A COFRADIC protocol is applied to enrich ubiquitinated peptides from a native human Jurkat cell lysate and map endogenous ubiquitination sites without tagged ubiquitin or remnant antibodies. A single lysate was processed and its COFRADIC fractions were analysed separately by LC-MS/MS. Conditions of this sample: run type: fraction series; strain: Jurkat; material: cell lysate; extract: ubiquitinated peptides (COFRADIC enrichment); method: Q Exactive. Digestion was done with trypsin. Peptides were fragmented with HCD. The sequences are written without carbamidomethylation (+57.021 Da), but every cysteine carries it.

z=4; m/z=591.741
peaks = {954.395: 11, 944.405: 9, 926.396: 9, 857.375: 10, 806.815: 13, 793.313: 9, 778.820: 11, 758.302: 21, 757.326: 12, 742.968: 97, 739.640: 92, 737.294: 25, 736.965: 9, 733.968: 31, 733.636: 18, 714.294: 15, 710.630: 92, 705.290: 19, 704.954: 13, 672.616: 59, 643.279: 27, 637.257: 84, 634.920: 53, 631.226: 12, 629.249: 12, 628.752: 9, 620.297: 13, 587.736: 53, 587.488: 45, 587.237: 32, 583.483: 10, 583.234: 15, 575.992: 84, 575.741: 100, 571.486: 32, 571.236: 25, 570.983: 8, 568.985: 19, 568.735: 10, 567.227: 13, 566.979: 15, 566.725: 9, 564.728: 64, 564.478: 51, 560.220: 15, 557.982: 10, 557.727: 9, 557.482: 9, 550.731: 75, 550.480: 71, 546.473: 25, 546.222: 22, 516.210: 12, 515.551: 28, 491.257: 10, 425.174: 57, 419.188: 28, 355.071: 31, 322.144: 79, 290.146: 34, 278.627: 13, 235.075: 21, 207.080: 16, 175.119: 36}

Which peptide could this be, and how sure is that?
1. M[Oxidation]SNLENDRDERDDDSHEDR: 0.99

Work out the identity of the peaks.
175.119 -> y1; 207.080 -> a2; 235.075 -> b2; 278.627 -> y4++; 290.146 -> y2; 322.144 -> y5++; 419.188 -> y3; 425.174 -> y10+++; 515.551 -> y12+++; 546.222 -> b9++; 575.741 -> p-CH4SO++++; 575.992 -> p-CH4SO++++ isotope; 587.237 -> p-H2O++++; 587.488 -> p-NH3++++; 587.736 -> p-NH3++++ isotope; 634.920 -> y15+++; 637.257 -> y10++; 643.279 -> y5; 672.616 -> y16+++; 705.290 -> b6; 710.630 -> y17+++; 739.640 -> y18+++; 758.302 -> y6

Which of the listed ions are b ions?
b2, b6 and b9.

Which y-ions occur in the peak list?
y1, y2, y3, y4, y5, y6, y10, y12, y15, y16, y17 and y18.

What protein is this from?
VWFA and cache domain-containing protein 1 (CACHD1, Q5VU97), residues 1141 to 1159.

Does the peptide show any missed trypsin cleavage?
Missed sites: 2, after R8 and R11.